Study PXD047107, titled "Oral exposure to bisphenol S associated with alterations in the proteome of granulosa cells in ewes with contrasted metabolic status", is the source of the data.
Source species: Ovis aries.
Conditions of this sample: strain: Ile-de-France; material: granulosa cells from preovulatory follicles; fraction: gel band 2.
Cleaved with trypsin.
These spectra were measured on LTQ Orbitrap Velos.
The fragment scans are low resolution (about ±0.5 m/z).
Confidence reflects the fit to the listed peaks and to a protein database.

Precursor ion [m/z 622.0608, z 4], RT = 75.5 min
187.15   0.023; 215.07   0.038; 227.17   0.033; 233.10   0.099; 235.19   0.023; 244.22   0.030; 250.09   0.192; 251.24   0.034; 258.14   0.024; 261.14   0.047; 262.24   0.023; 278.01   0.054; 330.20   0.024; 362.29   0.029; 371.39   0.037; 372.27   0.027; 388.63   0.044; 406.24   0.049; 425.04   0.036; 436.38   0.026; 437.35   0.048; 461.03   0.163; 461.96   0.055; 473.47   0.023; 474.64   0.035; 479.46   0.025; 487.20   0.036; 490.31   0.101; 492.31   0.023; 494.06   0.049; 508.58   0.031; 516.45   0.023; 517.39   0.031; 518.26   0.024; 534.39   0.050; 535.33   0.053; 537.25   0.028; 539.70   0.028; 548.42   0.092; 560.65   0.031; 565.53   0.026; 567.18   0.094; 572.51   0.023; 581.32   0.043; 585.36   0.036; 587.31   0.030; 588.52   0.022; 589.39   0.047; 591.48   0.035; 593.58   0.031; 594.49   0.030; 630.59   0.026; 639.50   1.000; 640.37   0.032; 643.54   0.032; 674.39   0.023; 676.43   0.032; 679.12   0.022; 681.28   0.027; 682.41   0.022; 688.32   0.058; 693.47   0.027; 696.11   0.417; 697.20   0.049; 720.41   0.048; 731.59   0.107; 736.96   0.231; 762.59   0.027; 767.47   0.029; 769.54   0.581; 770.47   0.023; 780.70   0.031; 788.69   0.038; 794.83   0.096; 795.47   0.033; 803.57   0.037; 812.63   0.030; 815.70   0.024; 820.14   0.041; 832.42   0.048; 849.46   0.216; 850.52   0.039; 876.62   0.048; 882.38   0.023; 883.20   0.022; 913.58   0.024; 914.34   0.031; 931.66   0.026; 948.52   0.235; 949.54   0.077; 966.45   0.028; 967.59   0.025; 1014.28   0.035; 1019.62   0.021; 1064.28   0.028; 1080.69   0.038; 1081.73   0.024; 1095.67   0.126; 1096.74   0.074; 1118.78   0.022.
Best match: NYQEAKDVFLGSFLYEYSRR
Confidence: 99%
Alternative assignments: none close
Modified residues: none; Formula: C114H165N29O34; Monoisotopic mass: 2484.2074 Da; Explained intensity: 54%; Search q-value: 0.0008; Residues whose order the peaks leave open: N1-Y2, A5-D7, G11-S12, F13-E16, Y17-R20
Peak annotations: 250.09 a2, 406.24 b3, 535.33 b4, 548.42 b9^2, 567.18 y8^2, 581.32 y4, 639.50 y10^2, 696.11 y11^2, 736.96 y18^3, 769.54 y12^2, 832.42 b7-NH3, 849.46 b7, 850.52 b7 13C, 948.52 b8, 949.54 b8 13C, 1095.67 b9, 1096.74 b9 13C